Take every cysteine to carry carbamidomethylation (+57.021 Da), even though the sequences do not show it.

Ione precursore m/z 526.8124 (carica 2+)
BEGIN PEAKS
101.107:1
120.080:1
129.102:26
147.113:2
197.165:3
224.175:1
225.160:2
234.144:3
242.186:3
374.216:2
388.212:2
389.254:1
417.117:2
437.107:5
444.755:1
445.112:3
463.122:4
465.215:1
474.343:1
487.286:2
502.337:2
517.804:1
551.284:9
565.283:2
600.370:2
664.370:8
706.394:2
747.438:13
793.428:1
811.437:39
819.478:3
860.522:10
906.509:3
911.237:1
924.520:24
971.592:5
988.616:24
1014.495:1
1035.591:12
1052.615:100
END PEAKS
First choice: KLFIGM[Oxidation]ISK
Match confidence: firm
Next best: nothing close
Modified residues: oxidation on M6
Monoisotopic mass: 1051.6100 Da
Mass error: +0.2 ppm
Protein: CUGBP Elav-like family member 1 (CELF1, Q92879)
Protein positions: 109-117
Precursor neutral mass: 1051.610 Da
Fragment ions: a1 = 101.107, Imm-F = 120.080, y1-H2O = 129.102, y1 = 147.113, b2-H2O = 224.175, b2-NH3 = 225.160, y2 = 234.144, b2 = 242.186, b3 = 389.254, b8-H2O^2+ = 444.755, internal-FIGM[Oxidation] = 465.215, a4 = 474.343, y5-CH4SO = 487.286, b4 = 502.337, parent-H2O^2+ = 517.804, y5 = 551.284, y6-CH4SO = 600.370, y6 = 664.370, b6 = 706.394, y7-CH4SO = 747.438, y7-H2O = 793.428, y7 = 811.437, b7 = 819.478, y8-CH4SO = 860.522, b8 = 906.509, y8 = 924.520, parent = 1052.615

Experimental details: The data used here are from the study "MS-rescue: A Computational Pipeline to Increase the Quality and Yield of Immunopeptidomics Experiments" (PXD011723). Species sampled: Homo sapiens. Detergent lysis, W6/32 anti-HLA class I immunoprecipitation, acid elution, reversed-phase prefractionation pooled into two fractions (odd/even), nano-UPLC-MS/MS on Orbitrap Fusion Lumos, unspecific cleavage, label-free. The sample: strain: Jurkat; material: cells; health: T-cell acute lymphoblastic leukemia; treatment: lysis with Triton X-100; dose: 0.113% (w/v); detergent concentration: high relative to critical micelle concentration; extract: HLA class I immunoprecipitation (W6/32); fraction: pooled odd fractions. There was no protease digestion in this experiment. The instrument was Orbitrap Fusion Lumos.